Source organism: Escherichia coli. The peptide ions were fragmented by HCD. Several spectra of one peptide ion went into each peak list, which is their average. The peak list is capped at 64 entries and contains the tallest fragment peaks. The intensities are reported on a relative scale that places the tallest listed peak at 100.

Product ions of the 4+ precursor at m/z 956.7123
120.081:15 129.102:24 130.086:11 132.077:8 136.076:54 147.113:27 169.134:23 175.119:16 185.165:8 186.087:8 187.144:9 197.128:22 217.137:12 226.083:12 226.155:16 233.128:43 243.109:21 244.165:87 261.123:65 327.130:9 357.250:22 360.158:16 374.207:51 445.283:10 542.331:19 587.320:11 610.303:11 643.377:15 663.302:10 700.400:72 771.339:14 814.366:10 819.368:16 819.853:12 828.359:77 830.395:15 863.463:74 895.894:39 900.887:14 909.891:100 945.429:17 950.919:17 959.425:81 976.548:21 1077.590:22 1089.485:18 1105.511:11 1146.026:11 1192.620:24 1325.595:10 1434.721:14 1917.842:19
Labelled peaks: 147.113 y1 +K | 244.165 y2 +P | 357.250 y3 +L | 542.331 y5 +GQ | 643.377 y6 +T | 700.400 y7 +G | 863.463 y8 +Y | 976.548 y9 +L | 1077.590 y10 +T | 1192.620 y11 +D | 1434.721 y13 +NQ | 360.158 b3 +MLD | 610.303 b5 +LH | 1105.511 b9 | 1325.595 b11 +GY | 663.302 b11++ | 771.339 b13++ +SE | 828.359 b14++ +N | 909.891 b15++ +Y | 1917.842 b16 +V | 959.425 b16++ | 1089.485 b18++ +PY | 1146.026 b19++ +L | 129.102 y1-H2O | 130.086 y1-NH3 | 226.155 y2-H2O | 819.853 b14-NH3++ | 900.887 b15-H2O++ | 950.919 b16-NH3++ | 217.137 a2 | 169.134 internal VP-CO | 186.087 internal GQ | 197.128 internal VP | 233.128 internal PY-CO | 243.109 internal NQ | 261.123 internal PY | 374.207 internal PYL | 587.320 internal PYLVN | 136.076 Y immonium
Proposed sequence: MLDLHTEQHGYSENYVPYLVNQDTLYGTGQLPK
Est. probability: 99%
Other contenders: n/a
PTMs: none
Elemental formula: C171H255N43O55S
Calculated monoisotopic mass: 3822.8199 Da
Backbone bonds with an ion: 21 of 32